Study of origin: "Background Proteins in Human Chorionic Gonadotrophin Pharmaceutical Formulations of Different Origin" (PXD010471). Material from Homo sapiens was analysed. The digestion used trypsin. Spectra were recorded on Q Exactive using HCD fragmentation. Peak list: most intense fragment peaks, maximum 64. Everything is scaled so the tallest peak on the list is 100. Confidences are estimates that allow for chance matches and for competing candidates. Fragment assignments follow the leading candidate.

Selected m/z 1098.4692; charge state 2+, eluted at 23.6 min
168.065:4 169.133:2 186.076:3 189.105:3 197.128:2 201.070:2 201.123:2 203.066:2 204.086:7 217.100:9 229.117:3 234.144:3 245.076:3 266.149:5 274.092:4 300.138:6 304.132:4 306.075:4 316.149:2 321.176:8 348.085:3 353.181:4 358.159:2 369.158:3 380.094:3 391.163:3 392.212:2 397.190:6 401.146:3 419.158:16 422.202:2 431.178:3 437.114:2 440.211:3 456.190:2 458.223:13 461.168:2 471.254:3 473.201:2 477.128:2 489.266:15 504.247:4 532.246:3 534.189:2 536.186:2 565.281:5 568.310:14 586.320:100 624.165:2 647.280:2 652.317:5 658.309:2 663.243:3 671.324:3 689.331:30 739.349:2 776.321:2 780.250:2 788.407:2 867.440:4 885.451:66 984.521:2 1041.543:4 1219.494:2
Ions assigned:
234.144 y2
321.176 y3
392.212 y4
489.266 y5
586.320 y6
689.331 y7
788.407 y8
885.451 y9
984.521 y10
1041.543 y11
217.100 b2
304.132 b3
419.158 b4
532.246 b5
647.280 b6
776.321 b7
471.254 y5-H2O
568.310 y6-H2O
671.324 y7-H2O
867.440 y9-H2O
401.146 b4-H2O
189.105 a2
391.163 a4
504.247 a5
169.133 internal VP-CO
197.128 internal VP
201.070 internal CP
201.123 internal DI-CO
203.066 internal SD
229.117 internal DI
245.076 internal DE
266.149 internal PPA
300.138 internal PVC
306.075 internal CSD
316.149 internal SDI
348.085 internal DEC
353.181 internal PPAS
358.159 internal IDE
369.158 internal CPPA
380.094 internal CEM(ox)
397.190 internal PVCP
431.178 internal SDID
437.114 internal CEM(ox)G
440.211 internal PPASS
461.168 internal IDEC
477.128 internal DECE
565.281 internal PVCPPA
First choice: LCSDIDECEM(ox)GVPVCPPASSK (confidence 99%)
Monoisotopic mass: 2194.9255 Da
Share of listed intensity explained: 86%
Bonds covered: 16 of 20
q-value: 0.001
From protein: Pro-epidermal growth factor (EGF, P01133)
Position in protein: 867-887
Measured neutral mass: 2194.924 Da